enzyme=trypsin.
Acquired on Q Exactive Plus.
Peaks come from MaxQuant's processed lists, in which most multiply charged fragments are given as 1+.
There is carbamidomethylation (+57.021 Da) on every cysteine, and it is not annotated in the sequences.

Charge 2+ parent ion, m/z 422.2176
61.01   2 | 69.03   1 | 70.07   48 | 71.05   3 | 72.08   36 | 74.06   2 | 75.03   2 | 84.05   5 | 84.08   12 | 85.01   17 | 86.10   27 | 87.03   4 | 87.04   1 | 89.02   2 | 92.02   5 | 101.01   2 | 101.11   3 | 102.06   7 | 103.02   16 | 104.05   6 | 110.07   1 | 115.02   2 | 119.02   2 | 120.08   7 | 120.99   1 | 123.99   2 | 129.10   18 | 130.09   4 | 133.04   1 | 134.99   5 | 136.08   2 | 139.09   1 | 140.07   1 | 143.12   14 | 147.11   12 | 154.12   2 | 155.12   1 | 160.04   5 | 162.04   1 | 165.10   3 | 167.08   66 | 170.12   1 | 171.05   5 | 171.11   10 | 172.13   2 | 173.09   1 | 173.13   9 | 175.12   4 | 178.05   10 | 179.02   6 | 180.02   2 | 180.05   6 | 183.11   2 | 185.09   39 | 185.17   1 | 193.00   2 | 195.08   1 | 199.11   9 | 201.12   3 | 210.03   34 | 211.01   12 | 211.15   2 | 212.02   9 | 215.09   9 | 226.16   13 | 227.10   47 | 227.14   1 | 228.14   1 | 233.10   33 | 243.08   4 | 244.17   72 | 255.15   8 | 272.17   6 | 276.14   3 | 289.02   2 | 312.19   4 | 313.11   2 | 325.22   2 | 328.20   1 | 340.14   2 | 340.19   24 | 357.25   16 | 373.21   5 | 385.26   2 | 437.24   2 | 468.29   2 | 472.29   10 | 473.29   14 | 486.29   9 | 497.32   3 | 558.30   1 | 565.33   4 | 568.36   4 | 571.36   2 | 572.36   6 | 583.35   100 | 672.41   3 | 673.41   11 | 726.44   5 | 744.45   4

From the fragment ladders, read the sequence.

Precursor neutral mass is 842.421 Da (m/z 422.2176, charge state 2+).

Starting from water plus a proton (19.018), the y series reads from the C-terminus:
y1 147.11: +128.09 = K
y2 244.17: +97.06 = P
y3 357.25: +113.08 = L/I
y4 486.29: +129.04 = E
y5 583.35: +97.06 = P
How far from the last y ion to MH+? 260.08 = possibly E + M

So far the sequence reads {260.08}PELPK, with masses in place of the unread parts. Leu and Ile weigh the same, so both are written L.

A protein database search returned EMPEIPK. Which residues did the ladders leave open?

260.08 = EM (calculated 260.083)
Whole peptide: calculated 842.421 Da, measured 842.421.

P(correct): 99%
Assignments:
m/z 70.07: immonium P
m/z 84.05: immonium E-H2O
m/z 84.08: immonium K-NH3
m/z 86.10: immonium L/I
m/z 101.11: immonium K
m/z 102.06: a1
m/z 104.05: immonium M
m/z 129.10: y1-H2O
m/z 130.09: y1-NH3
m/z 147.11: y1
m/z 226.16: y2-H2O
m/z 227.14: y2-NH3
m/z 233.10: a2
m/z 243.08: b2-H2O
m/z 244.17: y2
m/z 340.14: b3-H2O
m/z 340.19: internal PEI
m/z 357.25: y3
m/z 437.24: internal PEIP
m/z 468.29: y4-H2O
m/z 486.29: y4
m/z 565.33: y5-H2O
m/z 583.35: y5